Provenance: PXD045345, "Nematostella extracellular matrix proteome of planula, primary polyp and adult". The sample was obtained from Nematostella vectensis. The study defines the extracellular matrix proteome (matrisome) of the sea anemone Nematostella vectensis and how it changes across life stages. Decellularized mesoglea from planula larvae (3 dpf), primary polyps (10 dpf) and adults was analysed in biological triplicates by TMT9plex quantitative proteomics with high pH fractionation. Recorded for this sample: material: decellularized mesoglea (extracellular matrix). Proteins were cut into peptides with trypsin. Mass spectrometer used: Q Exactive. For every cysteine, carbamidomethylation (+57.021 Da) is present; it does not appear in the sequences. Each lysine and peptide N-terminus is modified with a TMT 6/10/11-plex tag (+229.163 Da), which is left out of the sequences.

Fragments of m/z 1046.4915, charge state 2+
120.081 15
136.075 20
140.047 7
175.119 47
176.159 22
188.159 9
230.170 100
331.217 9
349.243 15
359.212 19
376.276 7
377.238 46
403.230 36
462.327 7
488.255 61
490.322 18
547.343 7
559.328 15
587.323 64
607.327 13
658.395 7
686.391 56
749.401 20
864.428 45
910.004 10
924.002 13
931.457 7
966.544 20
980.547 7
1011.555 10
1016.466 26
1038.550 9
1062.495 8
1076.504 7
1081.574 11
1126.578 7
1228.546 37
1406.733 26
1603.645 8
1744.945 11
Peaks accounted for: imm. F at 120.081, imm. Y at 136.075, y1 at 175.119, tag ion at 230.170, a1 at 349.243, b1 at 377.238, y3 at 403.230, a2 at 462.327, b2 at 490.322, b3 at 547.343, b5 at 749.401, b6 at 864.428, y8 at 1016.466, b8 at 1076.504, y10 at 1228.546
Potential peptides:
  FIGSDDPDSYFTDVER (confidence 0.99)
PTMs: only the fixed ones | Share of listed intensity explained: 51% | Backbone bonds with an ion: 8 of 15 | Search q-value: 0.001 | Species: Nematostella vectensis | Precursor neutral mass: 2090.968 Da | Stretches of unproven order: S4-D5, P7-D8, S9-D13, V14-E15